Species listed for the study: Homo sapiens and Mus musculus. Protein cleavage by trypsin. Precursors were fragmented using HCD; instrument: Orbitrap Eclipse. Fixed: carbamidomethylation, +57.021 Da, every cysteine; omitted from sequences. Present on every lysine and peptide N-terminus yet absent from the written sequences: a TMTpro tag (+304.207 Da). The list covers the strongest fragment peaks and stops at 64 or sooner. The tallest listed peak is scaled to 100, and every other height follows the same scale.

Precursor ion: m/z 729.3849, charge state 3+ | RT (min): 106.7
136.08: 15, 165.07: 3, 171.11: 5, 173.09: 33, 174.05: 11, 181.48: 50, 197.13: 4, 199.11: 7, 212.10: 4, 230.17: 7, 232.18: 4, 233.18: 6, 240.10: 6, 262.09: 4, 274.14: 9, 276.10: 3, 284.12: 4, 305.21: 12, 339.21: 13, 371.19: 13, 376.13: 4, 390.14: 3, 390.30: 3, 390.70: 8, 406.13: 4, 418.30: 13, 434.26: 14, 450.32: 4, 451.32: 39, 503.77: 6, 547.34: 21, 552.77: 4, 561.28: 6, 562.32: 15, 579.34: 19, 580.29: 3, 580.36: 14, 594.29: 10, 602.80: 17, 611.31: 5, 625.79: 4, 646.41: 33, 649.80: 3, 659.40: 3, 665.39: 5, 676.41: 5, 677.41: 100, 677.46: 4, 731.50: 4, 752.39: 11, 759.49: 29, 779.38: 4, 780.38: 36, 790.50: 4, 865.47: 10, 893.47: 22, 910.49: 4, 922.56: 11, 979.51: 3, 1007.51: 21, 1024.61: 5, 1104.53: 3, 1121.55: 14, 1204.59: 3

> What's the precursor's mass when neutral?
The m/z less the proton mass (1.00728), all multiplied by 3, is 2185.133 Da.

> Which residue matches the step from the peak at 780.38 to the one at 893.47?
Between the peaks lies a gap of 113.09, matching leucine or isoleucine (L/I), for which the residue mass is 113.08.

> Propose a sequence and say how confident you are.
EQW(diox)LNNM(ox)QIPEK
Reliability: 90%
Other candidates: none

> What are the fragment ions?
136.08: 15 ?, 165.07: 3 ?, 171.11: 5 ?, 173.09: 33 ?, 174.05: 11 ?, 181.48: 50 ?, 197.13: 4 ?, 199.11: 7 ?, 212.10: 4 ?, 230.17: 7 ?, 232.18: 4 ?, 233.18: 6 ?, 240.10: 6 ?, 262.09: 4 internal NM(ox), 274.14: 9 ?, 276.10: 3 internal M(ox)Q, 284.12: 4 ?, 305.21: 12 whole tag, 339.21: 13 y_3^2, 371.19: 13 ?, 376.13: 4 internal NNM(ox), 390.14: 3 internal NM(ox)Q, 390.30: 3 ?, 390.70: 8 ?, 406.13: 4 ?, 418.30: 13 ?, 434.26: 14 b_1, 450.32: 4 ?, 451.32: 39 y_1, 503.77: 6 ?, 547.34: 21 ?, 552.77: 4 ?, 561.28: 6 ?, 562.32: 15 b_2, 579.34: 19 ?, 580.29: 3 ?, 580.36: 14 y_2, 594.29: 10 ?, 602.80: 17 ?, 611.31: 5 ?, 625.79: 4 ?, 646.41: 33 ?, 649.80: 3 ?, 659.40: 3 y_3-H2O, 665.39: 5 ?, 676.41: 5 ?, 677.41: 100 y_3, 677.46: 4 ?, 731.50: 4 ?, 752.39: 11 a_3, 759.49: 29 ?, 779.38: 4 ?, 780.38: 36 b_3, 790.50: 4 y_4, 865.47: 10 a_4, 893.47: 22 b_4, 910.49: 4 ?, 922.56: 11 ?, 979.51: 3 a_5, 1007.51: 21 b_5, 1024.61: 5 ?, 1104.53: 3 b_6-NH3, 1121.55: 14 b_6, 1204.59: 3 b_7-CH4SO